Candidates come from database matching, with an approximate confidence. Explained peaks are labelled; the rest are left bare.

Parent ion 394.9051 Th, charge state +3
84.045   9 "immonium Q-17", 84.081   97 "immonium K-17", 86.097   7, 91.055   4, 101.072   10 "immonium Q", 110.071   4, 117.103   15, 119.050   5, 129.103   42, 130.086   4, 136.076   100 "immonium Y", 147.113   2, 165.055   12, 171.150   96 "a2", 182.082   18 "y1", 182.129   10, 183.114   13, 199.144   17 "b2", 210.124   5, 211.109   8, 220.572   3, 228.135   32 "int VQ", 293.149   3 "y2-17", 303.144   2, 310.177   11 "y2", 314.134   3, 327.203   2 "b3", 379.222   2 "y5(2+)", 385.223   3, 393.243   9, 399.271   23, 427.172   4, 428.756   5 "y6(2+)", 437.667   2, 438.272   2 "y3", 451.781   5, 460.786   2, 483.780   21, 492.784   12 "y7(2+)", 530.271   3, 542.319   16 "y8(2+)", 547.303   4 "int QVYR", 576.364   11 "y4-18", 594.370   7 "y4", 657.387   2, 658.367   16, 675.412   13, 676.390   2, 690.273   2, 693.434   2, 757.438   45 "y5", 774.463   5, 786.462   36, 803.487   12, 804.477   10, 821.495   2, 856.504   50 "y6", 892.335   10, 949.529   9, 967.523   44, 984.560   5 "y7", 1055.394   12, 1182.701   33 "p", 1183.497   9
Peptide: VVQVYRKKY
P(correct): 99%
Modified residues: none
Mass error: +1.2 ppm
Share of listed intensity explained: 60%
Backbone bonds with an ion: 8 of 8
Observed mass: 1181.693 Da
Order taken from the database: none

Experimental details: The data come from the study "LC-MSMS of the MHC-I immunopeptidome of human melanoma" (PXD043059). Organism(s): Homo sapiens. Sample conditions: extract: MHC class I immunoprecipitated peptides. The peptides under study were measured in the absence of a protease digestion step. Measured on orbitrap.